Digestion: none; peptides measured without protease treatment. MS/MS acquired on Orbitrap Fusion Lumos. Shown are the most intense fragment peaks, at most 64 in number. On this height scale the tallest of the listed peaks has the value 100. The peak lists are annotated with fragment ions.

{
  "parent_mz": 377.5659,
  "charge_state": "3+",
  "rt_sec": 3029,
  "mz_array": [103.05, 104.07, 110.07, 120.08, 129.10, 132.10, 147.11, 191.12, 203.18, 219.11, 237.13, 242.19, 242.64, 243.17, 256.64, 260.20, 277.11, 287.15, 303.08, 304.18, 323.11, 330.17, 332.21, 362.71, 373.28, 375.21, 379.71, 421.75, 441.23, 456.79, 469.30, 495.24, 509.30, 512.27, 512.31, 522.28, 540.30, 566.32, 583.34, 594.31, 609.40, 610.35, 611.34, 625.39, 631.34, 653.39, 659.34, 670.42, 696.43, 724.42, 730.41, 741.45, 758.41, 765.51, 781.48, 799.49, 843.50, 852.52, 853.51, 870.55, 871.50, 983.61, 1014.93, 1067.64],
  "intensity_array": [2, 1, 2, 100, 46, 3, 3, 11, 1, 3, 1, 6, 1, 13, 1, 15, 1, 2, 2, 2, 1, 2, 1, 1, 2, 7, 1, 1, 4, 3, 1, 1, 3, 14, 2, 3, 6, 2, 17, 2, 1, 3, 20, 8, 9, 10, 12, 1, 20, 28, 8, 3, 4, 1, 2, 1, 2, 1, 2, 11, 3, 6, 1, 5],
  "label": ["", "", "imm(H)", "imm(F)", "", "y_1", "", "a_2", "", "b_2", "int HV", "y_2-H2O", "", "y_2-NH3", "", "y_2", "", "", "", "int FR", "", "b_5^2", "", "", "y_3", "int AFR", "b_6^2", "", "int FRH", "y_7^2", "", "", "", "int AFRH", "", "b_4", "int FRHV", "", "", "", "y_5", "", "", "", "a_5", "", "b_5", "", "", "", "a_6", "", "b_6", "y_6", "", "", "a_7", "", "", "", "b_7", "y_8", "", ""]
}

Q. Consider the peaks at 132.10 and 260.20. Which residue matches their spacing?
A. For a gap of 128.10, the match is lysine (K), with residue mass 128.09.

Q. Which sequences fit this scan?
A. FAFRHVLKL - 99%

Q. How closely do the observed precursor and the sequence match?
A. The theoretical value, m/z 377.5660, yields a relative error of -0.1 ppm.

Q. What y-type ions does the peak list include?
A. y1, y2, y3, y5, y6, y7 and y8.